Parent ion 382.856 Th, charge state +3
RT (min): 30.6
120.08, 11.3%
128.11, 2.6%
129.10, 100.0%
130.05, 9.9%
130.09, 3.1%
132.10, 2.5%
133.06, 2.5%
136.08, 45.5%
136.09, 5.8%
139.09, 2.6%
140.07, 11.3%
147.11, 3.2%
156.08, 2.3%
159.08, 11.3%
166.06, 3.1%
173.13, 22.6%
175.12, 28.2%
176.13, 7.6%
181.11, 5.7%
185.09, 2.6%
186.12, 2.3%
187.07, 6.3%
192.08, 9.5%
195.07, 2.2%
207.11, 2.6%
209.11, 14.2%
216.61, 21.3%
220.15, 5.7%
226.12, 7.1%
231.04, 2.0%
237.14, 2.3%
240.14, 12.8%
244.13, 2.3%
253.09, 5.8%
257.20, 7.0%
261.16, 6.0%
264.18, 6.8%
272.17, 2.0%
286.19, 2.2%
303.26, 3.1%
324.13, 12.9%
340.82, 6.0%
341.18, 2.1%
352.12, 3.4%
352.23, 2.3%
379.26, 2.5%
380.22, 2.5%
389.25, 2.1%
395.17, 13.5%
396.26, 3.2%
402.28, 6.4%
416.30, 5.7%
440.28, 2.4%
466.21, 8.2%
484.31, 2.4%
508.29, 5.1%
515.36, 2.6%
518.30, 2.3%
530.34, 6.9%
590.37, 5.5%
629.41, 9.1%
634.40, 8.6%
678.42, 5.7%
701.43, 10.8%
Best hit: AHDAAYEKKN
Chance of being right: 99%
Theoretical neutral mass: 1145.5465 Da
Bonds covered: 8 of 9
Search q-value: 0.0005
Residues whose order the peaks leave open: A1-H2
Fragment ions: [(133.06, "y1"), (261.16, "y2"), (389.25, "y3"), (518.30, "y4"), (341.18, "y5²⁺"), (209.11, "b2"), (324.13, "b3"), (395.17, "b4"), (466.21, "b5"), (244.13, "y2-NH3"), (181.11, "a2"), (136.08, "immonium Y")]

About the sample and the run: The protease used was trypsin. Instrument = Q Exactive; fragmentation = HCD.